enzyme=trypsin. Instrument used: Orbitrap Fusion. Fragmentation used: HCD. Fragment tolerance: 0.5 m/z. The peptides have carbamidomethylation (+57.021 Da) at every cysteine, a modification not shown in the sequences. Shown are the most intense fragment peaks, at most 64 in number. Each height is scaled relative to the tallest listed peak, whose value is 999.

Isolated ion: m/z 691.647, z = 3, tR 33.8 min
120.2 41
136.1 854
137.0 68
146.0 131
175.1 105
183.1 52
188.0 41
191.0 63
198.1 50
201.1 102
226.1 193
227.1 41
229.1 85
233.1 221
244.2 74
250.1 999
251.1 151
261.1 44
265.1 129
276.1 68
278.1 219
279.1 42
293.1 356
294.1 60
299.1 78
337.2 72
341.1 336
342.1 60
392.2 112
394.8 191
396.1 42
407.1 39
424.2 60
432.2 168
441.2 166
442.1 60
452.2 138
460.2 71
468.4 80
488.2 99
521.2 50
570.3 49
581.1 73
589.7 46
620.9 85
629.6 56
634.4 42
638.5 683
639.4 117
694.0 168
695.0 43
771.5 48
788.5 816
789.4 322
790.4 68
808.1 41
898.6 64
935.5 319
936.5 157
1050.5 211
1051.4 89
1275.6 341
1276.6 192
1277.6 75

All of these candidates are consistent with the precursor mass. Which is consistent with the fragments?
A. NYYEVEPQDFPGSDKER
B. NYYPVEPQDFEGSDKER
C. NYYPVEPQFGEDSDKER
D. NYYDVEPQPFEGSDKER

Best fit: A
Matched ions (b and y): 15 for A, 6 for B, 8 for C and 6 for D.

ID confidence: 99%
Fragment matches:
120.2 F immonium
136.1 Y immonium
175.1 y1
250.1 a2
261.1 b2-NH3
278.1 b2
394.8 y7^2
424.2 b3-NH3
432.2 y3
441.2 b3
442.1 b3 M+1
468.4 y8^2
570.3 b4
589.7 y10^2
638.5 y11^2
694.0 y12-H2O^2
771.5 y7-NH3
788.5 y7
789.4 y7 M+1
898.6 y15^2
935.5 y8
936.5 y8 M+1
1050.5 y9
1051.4 y9 M+1
1275.6 y11
1276.6 y11 M+1